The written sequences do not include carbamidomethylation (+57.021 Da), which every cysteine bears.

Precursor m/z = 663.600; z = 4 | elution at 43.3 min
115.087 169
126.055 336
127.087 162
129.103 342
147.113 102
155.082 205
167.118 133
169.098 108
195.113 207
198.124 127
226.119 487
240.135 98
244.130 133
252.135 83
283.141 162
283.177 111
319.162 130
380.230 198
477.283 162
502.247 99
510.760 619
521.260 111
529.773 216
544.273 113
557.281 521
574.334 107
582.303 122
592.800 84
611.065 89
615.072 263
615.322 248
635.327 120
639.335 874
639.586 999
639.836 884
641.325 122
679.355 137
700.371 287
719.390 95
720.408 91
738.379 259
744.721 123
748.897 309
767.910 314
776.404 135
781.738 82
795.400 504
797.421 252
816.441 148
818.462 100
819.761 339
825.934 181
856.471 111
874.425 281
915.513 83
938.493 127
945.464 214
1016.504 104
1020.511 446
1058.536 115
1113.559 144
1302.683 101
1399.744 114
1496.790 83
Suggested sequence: PPPQGGNKPQGPPPPGKPQGPPPQGDK
Confidence: 99%
Chemical formula: C118H183N35O35
Cleavages seen: 16 of 26
Identified fragments: 129.103 -> y1-18 | 147.113 -> y1 | 167.118 -> a2 | 195.113 -> b2 | 244.130 -> y2-18 | 252.135 -> GPP internal | 283.141 -> PQG internal | 283.177 -> PGK internal | 319.162 -> y3 | 380.230 -> PPGK internal | 477.283 -> PPPGK internal | 502.247 -> y10-17^2 | 510.760 -> y10^2 | 521.260 -> b11-17^2 | 529.773 -> b11^2 | 544.273 -> y5 | 574.334 -> PPPPGK internal | 582.303 -> PQGGNK internal | 615.072 -> y25^4 | 615.322 -> y25^4+i | 639.335 -> y26^4 | 639.586 -> y26^4+i | 639.836 -> y26^4+2i | 641.325 -> y6 | 700.371 -> y14^2 | 738.379 -> y7 | 744.721 -> y23^3 | 748.897 -> y15^2 | 776.404 -> b8 | 795.400 -> y8 | 797.421 -> y16^2 | 816.441 -> b17^2 | 819.761 -> y25^3 | 825.934 -> y17^2 | 938.493 -> y19^2 | 1020.511 -> y10 | 1058.536 -> b11 | 1302.683 -> y13 | 1399.744 -> y14 | 1496.790 -> y15

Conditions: The sample material stems from Homo sapiens. Conditions of this sample: material: stimulated saliva; extract: LysC and trypsin digest; method: nano-LC C18 reversed phase, Q Exactive HF, top12 DDA HCD. The technique used to fragment the peptides was HCD.